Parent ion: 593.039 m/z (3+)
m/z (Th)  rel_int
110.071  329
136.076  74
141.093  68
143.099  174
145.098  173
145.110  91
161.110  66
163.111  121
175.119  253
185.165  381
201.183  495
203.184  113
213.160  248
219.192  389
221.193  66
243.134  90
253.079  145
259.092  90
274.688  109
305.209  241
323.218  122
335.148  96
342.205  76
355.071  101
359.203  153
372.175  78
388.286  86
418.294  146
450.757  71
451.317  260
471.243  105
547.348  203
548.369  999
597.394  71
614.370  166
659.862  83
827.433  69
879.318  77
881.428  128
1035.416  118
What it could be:
* VLEEINK(itraq8)VPK(itraq8), firm, 99%
Modifications: an iTRAQ 8-plex tag on K7 and an iTRAQ 8-plex tag on K10
Chemical formula: C67[13C]14H141N19[15N]2O22
Backbone bonds with an ion: 6 of 9
Protein match: H/ACA ribonucleoprotein complex subunit 2-like protein (C7M84_010699, A0A423T433)
Location: 252-261
Protein's organism: Penaeus vannamei
Residues whose order the peaks leave open: V1-L2, N6-V8
Marked peaks: y2 (548.369); a2 (185.165); y1 (451.317); b2 (213.160); whole tag (305.209); y2(2+) (274.688); b4 (471.243); internal LEE (372.175); b3 (342.205); y5(2+) (597.394)

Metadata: Sample origin: Penaeus vannamei. Digested with trypsin. Instrument | Q Exactive HF.